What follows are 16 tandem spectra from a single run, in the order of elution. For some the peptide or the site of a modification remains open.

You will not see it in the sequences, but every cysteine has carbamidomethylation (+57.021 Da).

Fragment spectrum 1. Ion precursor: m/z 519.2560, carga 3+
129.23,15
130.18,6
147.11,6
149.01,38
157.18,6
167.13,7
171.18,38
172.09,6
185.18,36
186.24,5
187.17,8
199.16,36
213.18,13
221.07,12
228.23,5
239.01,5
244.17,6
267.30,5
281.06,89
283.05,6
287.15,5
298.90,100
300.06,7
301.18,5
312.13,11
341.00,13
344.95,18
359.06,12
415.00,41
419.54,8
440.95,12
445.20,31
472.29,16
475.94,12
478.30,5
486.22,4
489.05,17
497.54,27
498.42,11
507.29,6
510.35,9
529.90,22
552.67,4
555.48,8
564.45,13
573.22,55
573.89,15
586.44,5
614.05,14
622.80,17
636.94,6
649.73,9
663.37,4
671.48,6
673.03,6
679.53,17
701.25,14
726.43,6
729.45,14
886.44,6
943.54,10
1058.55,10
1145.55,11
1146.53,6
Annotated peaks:
147.11 y1 +K
445.20 y4 +PNS
726.43 y7 +GSH
886.44 y8 +C
943.54 y9 +G
472.29 y9 2+
1058.55 y10 +N[Deamidated]
529.90 y10 2+
1145.55 y11 +S
573.22 y11 2+
622.80 y12 2+ +V
679.53 y13 2+ +I
199.16 b2 +VV
312.13 b3 +I
129.23 y1-H2O
171.18 a2
564.45 y11-H2O 2+ or y5-H2O
1146.53 y11 13C
Assignment: VVIVSN[Deamidated]GCGSHPNSK [secure, 99%]

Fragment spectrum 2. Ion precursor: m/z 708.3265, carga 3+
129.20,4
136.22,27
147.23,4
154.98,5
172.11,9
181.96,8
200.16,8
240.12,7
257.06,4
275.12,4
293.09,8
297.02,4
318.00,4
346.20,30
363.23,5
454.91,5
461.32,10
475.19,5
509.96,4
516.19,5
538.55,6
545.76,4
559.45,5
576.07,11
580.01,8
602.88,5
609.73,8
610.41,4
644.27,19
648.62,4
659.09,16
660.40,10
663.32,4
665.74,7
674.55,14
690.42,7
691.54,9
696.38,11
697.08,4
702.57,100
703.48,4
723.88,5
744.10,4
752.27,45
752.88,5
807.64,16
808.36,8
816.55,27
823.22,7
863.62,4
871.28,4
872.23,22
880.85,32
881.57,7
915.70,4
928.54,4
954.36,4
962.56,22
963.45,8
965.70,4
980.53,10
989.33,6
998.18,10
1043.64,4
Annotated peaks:
147.23 y1 +K
275.12 y2 +Q
346.20 y3 +A
461.32 y4 +D
576.07 y5 +N[Deamidated]
609.73 y11 2+
674.55 y12 2+ +E
723.88 y13 2+ +V
752.27 y14 2+ +G
816.55 y15 2+ +Q
880.85 y16 2+ +E
962.56 y17 2+ +Y
998.18 y18 2+ +A
200.16 b2 +QA
363.23 b3 +Y
807.64 y15-H2O 2+
475.19 b4-NH3
172.11 a2
702.57 parent-H2O 3+
136.22 Imm-Y
Assignment: QAYEQGVETARENAN[Deamidated]DAQK [probable, 85%]; else QAYEQGVETAREN[Deamidated]ANDAQK [outside chance, 15%]

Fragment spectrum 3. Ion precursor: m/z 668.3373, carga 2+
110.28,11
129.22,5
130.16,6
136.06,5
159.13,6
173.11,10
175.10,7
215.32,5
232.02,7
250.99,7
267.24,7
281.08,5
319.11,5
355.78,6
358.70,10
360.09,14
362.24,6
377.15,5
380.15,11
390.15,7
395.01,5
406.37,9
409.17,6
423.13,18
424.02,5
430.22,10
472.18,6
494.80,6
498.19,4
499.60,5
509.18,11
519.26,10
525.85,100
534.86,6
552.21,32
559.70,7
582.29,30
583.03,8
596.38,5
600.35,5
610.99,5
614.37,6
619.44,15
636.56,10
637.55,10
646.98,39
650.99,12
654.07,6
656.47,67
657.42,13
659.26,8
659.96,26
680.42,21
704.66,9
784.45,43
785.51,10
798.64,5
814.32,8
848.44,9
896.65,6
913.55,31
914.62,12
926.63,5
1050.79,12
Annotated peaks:
175.10 y1 +R
232.02 y2 +G
430.22 y4 +VV
656.47 y6 +PE
784.45 y7 +Q
913.55 y8 +E
1050.79 y9 +H
525.85 y9 2+
582.29 y10 2+ +I
173.11 b1 +[Carbamyl]-E
423.13 b3 +IH
552.21 b4 +E
680.42 b5 +Q
110.28 Imm-H
424.02 b3 13C
657.42 y6 13C
785.51 y7 13C
914.62 y8 13C
Assignment: [Carbamyl]-EIHEQPEVVGR [probable, 85%]

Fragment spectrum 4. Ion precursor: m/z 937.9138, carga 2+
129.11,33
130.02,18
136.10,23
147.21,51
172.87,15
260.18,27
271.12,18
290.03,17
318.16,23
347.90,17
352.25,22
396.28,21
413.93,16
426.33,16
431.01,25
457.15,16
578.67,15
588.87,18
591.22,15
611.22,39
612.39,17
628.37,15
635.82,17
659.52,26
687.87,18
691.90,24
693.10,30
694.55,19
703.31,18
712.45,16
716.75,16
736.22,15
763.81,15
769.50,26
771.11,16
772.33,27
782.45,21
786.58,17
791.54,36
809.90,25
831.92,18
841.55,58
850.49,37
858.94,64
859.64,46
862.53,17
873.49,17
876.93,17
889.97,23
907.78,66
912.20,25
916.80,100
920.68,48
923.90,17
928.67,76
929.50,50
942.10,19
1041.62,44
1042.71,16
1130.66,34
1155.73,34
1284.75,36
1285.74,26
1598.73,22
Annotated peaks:
147.21 y1 +K
260.18 y2 +I
712.45 y6
841.55 y7 +E
928.67 y8 +S
1041.62 y9 +L
1155.73 y10 +N
578.67 y10 2+
1284.75 y11 +E
858.94 y15 2+
591.22 b5
129.11 y1-H2O
694.55 y6-H2O
771.11 y13-H2O 2+
703.31 b6-NH3
1598.73 b14-NH3
1042.71 y9 13C
1285.74 y11 13C
Assignment: [Carbamyl]-DGTNCENLSETHDVIK [favoured, 65%]

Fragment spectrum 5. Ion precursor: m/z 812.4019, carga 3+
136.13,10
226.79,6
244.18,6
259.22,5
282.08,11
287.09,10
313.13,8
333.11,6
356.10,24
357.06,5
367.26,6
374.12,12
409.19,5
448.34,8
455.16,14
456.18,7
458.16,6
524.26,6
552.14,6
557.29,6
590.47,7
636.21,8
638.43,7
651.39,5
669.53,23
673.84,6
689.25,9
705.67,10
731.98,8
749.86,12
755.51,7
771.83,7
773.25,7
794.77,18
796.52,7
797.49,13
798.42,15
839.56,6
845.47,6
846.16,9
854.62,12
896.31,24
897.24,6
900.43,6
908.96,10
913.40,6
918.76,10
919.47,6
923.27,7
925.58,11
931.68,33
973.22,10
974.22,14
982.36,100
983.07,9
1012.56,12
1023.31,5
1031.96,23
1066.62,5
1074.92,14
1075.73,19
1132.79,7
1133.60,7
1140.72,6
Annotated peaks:
448.34 y4
689.25 y6 +QL
409.19 y7 2+ +Q
673.84 y12 2+
896.31 y16 2+
931.68 y17 2+ +A
982.36 y18 2+ +T
1031.96 y19 2+ +V
1074.92 y20 2+ +S
1132.79 y21 2+ +D
287.09 b3 +[Carbamyl]-GAD
374.12 b4 +S
900.43 y8-H2O
973.22 y18-H2O 2+
356.10 b4-H2O
455.16 b5-H2O
357.06 b4-H2O 13C
Assignment: [Carbamyl]-GADSVTATVEDDKGKTQQLTAEK [probable, 85%]

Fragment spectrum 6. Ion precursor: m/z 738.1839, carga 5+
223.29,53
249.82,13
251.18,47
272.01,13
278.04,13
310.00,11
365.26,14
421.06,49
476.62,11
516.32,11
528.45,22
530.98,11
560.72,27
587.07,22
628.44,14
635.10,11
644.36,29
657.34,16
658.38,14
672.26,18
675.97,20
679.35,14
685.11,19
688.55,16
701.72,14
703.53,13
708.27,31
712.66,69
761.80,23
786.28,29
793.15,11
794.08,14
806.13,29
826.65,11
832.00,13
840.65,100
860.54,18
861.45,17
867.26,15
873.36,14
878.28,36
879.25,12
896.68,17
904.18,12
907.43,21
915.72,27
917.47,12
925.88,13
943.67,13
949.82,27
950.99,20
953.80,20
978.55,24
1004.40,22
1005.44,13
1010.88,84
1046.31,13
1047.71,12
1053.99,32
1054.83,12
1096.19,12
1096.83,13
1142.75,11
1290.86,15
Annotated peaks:
516.32 y5
644.36 y6 +Q
840.65 y8 +PV
635.10 y11 2+ +YHQ
878.28 y24 3+
915.72 y25 3+ +L
978.55 y27 3+ +ST
1010.88 y28 3+ +P
1053.99 y29 3+ +E
251.18 b2 +HI
365.26 b3 +N
657.34 b5 +YE
628.44 b11 2+
1004.40 b18 2+
223.29 a2
421.06 y8 2+ or b7 2+
528.45 b4 or b9 2+
Assignment: HINYEPSTLAEGLREAPKPAKDYHQPVQGNLGR selected as M+1 [secure, 98%]

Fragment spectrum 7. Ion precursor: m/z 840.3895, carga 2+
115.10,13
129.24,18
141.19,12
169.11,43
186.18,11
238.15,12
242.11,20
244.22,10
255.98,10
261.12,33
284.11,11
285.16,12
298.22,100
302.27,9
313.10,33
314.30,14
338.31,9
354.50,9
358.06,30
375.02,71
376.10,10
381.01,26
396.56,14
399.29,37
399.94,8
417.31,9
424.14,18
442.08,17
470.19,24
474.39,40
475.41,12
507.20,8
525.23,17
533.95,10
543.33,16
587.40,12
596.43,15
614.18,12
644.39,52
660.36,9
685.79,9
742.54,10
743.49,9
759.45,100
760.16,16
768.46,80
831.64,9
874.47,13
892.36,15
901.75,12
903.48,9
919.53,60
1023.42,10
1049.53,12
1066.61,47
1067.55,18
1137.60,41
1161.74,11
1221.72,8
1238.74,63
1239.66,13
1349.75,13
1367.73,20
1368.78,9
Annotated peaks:
261.12 y2 +NK
375.02 y3 +N
474.39 y4 +V
587.40 y5 +L
644.39 y6 +G
759.45 y7 +N[Deamidated]
919.53 y8 +C
1066.61 y9 +F
533.95 y9 2+
1137.60 y10 +A
1238.74 y11 +T
1367.73 y12 +E
768.46 y14 2+ +PA
242.11 b3 +GSP
313.10 b4 +A
442.08 b5 +E
543.33 b6 +T
614.18 b7 +A
129.24 y1-H2O
244.22 y2-NH3
1049.53 y9-NH3
1221.72 y11-NH3
1349.75 y12-H2O
424.14 b5-H2O
525.23 b6-H2O
596.43 b7-H2O
903.48 b9-H2O
285.16 a4
831.64 parent-H2O 2+
376.10 y3 13C
475.41 y4 13C
1067.55 y9 13C
1239.66 y11 13C
1368.78 y12 13C
Assignment: GSPAETAFCN[Deamidated]GLVNNK [secure, 99%]

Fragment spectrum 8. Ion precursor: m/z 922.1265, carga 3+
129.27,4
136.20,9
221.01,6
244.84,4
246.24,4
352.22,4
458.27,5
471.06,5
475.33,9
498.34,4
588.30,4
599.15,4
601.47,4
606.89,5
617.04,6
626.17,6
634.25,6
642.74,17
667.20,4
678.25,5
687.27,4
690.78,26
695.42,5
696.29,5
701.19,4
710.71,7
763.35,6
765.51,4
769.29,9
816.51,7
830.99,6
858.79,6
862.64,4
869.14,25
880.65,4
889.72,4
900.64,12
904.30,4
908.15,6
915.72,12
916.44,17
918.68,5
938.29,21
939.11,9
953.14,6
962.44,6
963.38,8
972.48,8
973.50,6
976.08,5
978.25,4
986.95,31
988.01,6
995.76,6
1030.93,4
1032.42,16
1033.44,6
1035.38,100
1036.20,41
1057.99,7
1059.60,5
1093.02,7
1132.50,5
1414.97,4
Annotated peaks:
763.35 y7
889.72 y16 2+
938.29 y17 2+ +P
986.95 y18 2+ +P
1035.38 y19 2+ +P
690.78 y19 3+
221.01 b2 +GY
352.22 b3 +M
695.42 b6 +NND
678.25 b6-NH3
915.72 parent-H2O 3+
136.20 Imm-Y
Assignment: GYMNNDPPPELNDEASKKAVLGLYK selected as M+1 [outside chance, 35%]; else GYMNNDPPPELN[Deamidated]DEASKKAVLGLYK [outside chance, 30%]

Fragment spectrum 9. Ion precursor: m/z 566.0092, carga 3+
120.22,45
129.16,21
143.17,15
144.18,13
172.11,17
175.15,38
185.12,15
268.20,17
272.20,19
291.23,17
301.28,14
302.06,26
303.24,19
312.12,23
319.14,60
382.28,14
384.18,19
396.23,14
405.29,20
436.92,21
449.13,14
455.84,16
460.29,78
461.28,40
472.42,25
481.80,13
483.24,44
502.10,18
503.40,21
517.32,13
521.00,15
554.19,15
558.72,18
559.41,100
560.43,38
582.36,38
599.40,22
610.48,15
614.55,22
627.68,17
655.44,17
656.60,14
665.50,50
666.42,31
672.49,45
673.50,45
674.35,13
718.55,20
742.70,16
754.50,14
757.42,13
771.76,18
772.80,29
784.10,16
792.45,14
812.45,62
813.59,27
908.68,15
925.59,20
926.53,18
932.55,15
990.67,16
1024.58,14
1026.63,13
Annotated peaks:
175.15 y1 +R
460.29 y4 +ATI
559.41 y5 +V
672.49 y6 +I
627.68 y12 2+
172.11 b1 +[Carbamyl]-Q
925.59 b9
1024.58 b10 +V
655.44 y6-NH3
312.12 b3-H2O
560.43 y5 13C
Assignment: [Carbamyl]-QTGLKPSAVVIVATIR [probable, 85%]

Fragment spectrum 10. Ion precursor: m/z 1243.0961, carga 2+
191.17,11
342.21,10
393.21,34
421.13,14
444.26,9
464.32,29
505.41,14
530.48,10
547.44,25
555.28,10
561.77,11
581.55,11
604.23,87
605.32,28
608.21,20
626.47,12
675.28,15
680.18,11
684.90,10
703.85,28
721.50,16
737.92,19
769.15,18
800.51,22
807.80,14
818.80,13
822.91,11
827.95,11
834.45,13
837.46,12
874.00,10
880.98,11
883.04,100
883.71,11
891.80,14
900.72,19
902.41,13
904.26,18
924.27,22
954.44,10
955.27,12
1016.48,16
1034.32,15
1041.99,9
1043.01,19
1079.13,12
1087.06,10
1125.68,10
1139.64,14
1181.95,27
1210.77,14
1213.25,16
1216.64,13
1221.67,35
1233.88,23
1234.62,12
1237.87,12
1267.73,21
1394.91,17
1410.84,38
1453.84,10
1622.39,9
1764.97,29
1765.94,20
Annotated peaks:
883.71 y8
954.44 y9 +A
1139.64 y11 +AN
1210.77 y12 +A
1267.73 y13 +G
1453.84 y15 +AD
834.45 y17 2+ +TI
1764.97 y18 +P
883.04 y18 2+
191.17 b1 +[Carbamyl]-F
393.21 b3 +SD
464.32 b4 +A
721.50 b7 +TGV
547.44 b5-H2O
604.23 b6-H2O
800.51 b8-H2O
605.32 b6-H2O 13C
1765.94 y18 13C
Assignment: [Carbamyl]-FSDATGVPTIADGAANANPHGMSLK [probable, 90%]

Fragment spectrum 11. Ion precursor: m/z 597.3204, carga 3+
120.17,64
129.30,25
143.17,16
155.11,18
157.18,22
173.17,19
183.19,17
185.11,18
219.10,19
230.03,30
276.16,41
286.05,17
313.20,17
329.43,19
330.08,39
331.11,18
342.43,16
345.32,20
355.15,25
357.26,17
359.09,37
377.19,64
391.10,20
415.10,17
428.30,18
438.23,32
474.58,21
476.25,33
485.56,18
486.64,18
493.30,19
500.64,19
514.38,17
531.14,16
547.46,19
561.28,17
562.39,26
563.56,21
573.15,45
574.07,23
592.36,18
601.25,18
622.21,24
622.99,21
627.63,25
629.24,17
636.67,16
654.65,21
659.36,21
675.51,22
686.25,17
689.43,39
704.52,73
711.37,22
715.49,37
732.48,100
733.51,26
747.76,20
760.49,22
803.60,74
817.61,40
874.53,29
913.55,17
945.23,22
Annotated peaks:
276.16 y2 +TR
391.10 y3 +D
562.39 y4 +K[Carbamyl]
675.51 y5 +L
732.48 y6 +G
803.60 y7 +A
330.08 y9 3+ +AL
476.25 b5
704.52 b7 +DI
874.53 b9 +VA
157.18 y1-H2O
183.19 b2-H2O
173.17 a2
485.56 b10-H2O 2+ or y9-H2O 2+
120.17 Imm-F
733.51 y6 13C
Assignment: EAFAGDIVALAGLK[Carbamyl]DTR [probable, 90%]

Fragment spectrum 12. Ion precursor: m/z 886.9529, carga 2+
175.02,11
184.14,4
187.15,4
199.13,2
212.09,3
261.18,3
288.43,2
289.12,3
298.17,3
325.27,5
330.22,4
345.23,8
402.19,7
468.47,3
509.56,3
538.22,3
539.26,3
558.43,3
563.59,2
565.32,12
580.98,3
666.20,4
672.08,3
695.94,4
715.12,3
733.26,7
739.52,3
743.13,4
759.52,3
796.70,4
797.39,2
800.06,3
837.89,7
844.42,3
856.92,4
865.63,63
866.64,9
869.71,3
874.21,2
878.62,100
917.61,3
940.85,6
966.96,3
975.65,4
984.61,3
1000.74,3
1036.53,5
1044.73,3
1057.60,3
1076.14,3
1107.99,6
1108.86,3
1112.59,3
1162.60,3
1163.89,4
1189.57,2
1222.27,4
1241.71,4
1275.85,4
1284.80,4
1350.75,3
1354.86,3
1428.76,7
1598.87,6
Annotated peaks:
345.23 y3 +VAR
759.52 y6 +REE
565.32 y9 2+ +QLE
175.02 b1 +[Carbamyl]-M
289.12 b2 +N
402.19 b3 +I
1428.76 b11
984.61 y8-NH3
1112.59 y9-NH3
1241.71 y10-NH3
261.18 a2
Assignment: [Carbamyl]-MNIIEQLEREEVAR [probable, 85%]

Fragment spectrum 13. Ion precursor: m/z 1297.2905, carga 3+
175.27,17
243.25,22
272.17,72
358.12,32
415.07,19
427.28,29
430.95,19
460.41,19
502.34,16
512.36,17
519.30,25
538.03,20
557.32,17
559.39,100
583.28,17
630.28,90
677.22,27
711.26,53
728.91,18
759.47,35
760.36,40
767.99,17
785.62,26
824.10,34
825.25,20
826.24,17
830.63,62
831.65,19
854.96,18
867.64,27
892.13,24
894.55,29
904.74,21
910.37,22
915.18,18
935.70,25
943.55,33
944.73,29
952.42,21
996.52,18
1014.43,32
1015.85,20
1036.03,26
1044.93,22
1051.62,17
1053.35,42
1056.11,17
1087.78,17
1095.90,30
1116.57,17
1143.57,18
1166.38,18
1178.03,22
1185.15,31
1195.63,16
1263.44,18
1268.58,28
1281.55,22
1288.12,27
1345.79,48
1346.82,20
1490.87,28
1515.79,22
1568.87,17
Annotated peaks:
175.27 y1 +R
502.34 y4 +NNV
559.39 y5 +G
630.28 y6 +A
759.47 y7 +E
830.63 y8 +A
943.55 y9 +L
1014.43 y10 +A
1143.57 y11 +E
1345.79 y13 +SD
1515.79 y15 +GL
1036.03 y20 2+
243.25 b2 +NQ
358.12 b3 +D
1568.87 b14
910.37 b16 2+ +YS
996.52 y10-H2O
831.65 y8 13C
1346.82 y13 13C
Assignment: NQDIAPLRAEM[Oxidation]EAIYSPSELEGLSDEALAEAGNNVR selected as M+1 [probable, 90%]

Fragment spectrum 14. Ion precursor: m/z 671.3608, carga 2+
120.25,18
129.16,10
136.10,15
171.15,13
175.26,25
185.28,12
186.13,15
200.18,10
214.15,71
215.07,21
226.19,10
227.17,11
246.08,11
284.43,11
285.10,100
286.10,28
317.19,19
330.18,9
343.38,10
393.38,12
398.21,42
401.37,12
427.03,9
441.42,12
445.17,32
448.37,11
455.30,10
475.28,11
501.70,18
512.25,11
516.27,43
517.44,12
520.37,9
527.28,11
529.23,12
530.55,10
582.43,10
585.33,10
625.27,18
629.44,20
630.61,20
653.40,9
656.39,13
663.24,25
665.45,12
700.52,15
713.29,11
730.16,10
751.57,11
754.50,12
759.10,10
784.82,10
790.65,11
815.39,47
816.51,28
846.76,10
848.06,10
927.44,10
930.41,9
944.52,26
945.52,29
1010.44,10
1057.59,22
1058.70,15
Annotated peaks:
175.26 y1 +R
246.08 y2 +A
317.19 y3 +A
445.17 y4 +Q
516.27 y5 +A
629.44 y6 +L
700.52 y7 +A
815.39 y8 +D
944.52 y9 +E
1057.59 y10 +L
214.15 b2 +[Carbamyl]-GL
285.10 b3 +A
398.21 b4 +L
527.28 b5 +E
713.29 b7 +DA
927.44 y9-NH3
186.13 a2
517.44 y5 13C
816.51 y8 13C
1058.70 y10 13C
Assignment: [Carbamyl]-GLALEDALAQAAR [probable, 90%]

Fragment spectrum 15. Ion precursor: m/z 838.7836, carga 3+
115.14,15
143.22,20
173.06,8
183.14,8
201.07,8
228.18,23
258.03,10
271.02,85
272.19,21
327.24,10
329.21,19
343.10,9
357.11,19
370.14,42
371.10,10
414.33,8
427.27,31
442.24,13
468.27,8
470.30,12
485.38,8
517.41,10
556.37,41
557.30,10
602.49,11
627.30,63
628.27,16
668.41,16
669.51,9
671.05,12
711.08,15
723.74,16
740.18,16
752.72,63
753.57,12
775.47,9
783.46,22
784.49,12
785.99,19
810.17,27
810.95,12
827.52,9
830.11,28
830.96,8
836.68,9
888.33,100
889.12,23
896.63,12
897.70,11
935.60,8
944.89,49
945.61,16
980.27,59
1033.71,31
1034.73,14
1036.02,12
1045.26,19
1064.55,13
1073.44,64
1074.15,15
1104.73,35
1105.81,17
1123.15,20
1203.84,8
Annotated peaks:
329.21 y3 +GPR
442.24 y4 +I
668.41 y6 +LI
783.46 y7 +D
896.63 y8 +I
1033.71 y9 +H
517.41 y9 2+
1104.73 y10 +A
1203.84 y11 +V
602.49 y11 2+
752.72 y14 2+ +GNE
888.33 y17 2+ +VGD
944.89 y18 2+ +L
980.27 y19 2+ +A
1073.44 y21 2+ +GE
143.22 b1 +[Carbamyl]-V
271.02 b2 +Q
370.14 b3 +V
427.27 b4 +G
556.37 b5 +E
627.30 b6 +A
935.60 y18-H2O 2+
115.14 a1
810.17 y15 2+ or b16 2+
371.10 b3 13C
557.30 b5 13C
628.27 b6 13C
669.51 y6 13C
784.49 y7 13C
1034.73 y9 13C
1105.81 y10 13C
Assignment: [Carbamyl]-VQVGEALVGDGNEVAHIDLIIGPR [probable, 90%]

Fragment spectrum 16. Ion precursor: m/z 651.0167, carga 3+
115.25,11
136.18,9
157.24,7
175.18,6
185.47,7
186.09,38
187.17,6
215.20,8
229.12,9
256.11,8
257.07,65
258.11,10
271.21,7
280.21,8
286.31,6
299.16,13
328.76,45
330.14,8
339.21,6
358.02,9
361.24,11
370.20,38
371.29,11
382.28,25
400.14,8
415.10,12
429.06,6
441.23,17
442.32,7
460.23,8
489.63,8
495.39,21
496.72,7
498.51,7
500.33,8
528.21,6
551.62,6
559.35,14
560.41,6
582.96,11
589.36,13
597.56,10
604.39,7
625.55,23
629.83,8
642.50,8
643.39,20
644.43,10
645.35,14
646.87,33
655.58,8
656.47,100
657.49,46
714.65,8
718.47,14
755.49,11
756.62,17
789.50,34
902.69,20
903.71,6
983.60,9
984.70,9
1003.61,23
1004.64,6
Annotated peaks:
175.18 y1 +R
559.35 y5
280.21 y5 2+
656.47 y6 +P
328.76 y6 2+
755.49 y7 +V
983.60 y9 +DL
186.09 b2 +[Carbamyl]-AA
257.07 b3 +A
370.20 b4 +L
441.23 b5 +A
229.12 a3
645.35 parent-H2O 3+
371.29 b4 13C
442.32 b5 13C
560.41 y5 13C
657.49 y6 13C
Assignment: [Carbamyl]-AAALAPMEGLDLVPPVTSR [probable, 90%]

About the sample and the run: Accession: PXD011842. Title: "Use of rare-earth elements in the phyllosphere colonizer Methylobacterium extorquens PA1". In terms of species, the sample is from Methylorubrum extorquens PA1. Proteins were cut into peptides with trypsin. Note that the data were acquired on Orbitrap Fusion with HCD fragmentation. Fragment masses are of low resolution, good to about 0.5 m/z.